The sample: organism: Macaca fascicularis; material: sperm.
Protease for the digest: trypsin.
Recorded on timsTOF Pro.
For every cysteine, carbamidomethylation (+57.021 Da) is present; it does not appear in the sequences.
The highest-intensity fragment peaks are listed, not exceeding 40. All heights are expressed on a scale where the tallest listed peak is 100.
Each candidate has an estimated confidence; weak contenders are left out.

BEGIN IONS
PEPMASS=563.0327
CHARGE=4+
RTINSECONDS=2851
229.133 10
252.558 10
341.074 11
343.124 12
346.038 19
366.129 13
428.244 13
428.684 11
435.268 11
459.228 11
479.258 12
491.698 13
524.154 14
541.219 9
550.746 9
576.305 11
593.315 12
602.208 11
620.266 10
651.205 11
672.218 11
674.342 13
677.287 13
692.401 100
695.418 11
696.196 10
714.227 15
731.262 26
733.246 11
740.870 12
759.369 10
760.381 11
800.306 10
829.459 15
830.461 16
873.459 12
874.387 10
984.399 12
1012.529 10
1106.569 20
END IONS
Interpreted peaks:
1106.569 → y9
428.244 → b4
759.369 → y6
Assignment: LVNTCLAEELPHIHAFEQK (confidence 60%)